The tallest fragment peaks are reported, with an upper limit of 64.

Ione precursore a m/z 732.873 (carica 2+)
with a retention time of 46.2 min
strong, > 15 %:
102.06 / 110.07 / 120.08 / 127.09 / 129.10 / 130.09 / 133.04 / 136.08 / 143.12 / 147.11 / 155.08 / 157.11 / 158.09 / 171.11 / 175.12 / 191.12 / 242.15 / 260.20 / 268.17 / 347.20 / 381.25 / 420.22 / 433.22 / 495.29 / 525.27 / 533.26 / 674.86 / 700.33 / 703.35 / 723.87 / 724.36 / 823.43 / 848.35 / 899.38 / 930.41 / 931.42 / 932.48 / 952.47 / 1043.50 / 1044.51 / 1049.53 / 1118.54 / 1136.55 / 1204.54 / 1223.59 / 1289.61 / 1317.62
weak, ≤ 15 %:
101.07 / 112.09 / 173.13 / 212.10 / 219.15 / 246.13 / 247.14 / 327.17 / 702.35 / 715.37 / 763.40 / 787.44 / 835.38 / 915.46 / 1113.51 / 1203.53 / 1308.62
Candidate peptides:
1. VAASSPEGTTFELR (0.99)
Mods: none; Calculated monoisotopic mass: 1463.7256 Da; Matched intensity: 34%; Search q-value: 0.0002; Taxon: Myxococcus xanthus; Observed mass: 1463.731 Da; Order taken from the database: V1-A2, G8-L13
Peak labels: 175.12 [y1 +R], 823.43 [y7], 952.47 [y8 +E], 1049.53 [y9 +P], 525.27 [y9++], 1136.55 [y10 +S], 1223.59 [y11 +S], 171.11 [b2 +VA], 242.15 [b3 +A], 157.11 [y1-H2O], 158.09 [y1-NH3], 1118.54 [y10-H2O], 143.12 [a2], 724.36 [parent-NH3++], 102.06 [imm. E], 112.09 [imm. R-NH3], 120.08 [imm. F]

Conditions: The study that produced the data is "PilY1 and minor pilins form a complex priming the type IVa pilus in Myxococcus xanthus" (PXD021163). Material from Myxococcus xanthus DK 1622 was analysed. Experimental condition: strain: DK1622 derivative. Enzyme: trypsin. The spectra were recorded on Q Exactive.